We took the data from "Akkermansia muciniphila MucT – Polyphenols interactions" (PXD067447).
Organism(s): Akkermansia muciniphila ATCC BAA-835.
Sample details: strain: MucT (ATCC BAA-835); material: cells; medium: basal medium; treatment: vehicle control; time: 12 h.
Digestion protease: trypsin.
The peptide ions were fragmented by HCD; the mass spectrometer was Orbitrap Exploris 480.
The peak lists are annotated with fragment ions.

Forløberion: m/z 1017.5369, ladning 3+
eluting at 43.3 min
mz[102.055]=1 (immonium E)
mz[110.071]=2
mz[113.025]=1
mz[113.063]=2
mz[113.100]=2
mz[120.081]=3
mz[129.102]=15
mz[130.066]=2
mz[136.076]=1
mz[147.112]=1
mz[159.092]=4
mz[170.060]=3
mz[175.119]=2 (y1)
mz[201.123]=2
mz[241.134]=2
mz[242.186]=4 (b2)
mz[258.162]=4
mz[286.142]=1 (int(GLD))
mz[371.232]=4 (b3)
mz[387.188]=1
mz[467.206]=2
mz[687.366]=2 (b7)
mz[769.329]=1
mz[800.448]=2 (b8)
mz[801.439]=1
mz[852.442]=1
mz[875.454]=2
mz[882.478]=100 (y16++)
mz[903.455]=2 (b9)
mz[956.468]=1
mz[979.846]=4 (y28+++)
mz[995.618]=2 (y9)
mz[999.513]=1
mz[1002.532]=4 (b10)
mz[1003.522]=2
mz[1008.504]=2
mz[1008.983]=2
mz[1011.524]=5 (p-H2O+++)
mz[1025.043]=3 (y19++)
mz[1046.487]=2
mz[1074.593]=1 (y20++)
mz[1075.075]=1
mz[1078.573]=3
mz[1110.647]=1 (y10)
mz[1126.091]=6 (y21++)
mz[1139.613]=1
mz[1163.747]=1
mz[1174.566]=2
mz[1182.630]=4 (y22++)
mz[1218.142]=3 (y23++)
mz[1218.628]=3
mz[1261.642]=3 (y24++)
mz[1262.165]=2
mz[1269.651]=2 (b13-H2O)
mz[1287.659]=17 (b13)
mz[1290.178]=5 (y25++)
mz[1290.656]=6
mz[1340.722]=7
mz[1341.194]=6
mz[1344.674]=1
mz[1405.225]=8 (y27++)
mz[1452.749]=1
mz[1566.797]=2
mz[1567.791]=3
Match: IKETGSALCVGLDPRPGMDDLEAIPALLR, probability 90%
Mods: none; Monoisotopic mass: 3049.5940 Da; Precursor mass error: -1.7 ppm; Matched intensity: 64%; Bonds covered: 14 of 28; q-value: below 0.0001; Protein match: Orotidine-5'-phosphate decarboxylase (Amuc_1223, B2URG3); Position in protein: 16-44; Organism: Akkermansia muciniphila; Order not shown by the fragments: G11-D13, P14-D19, L21-L28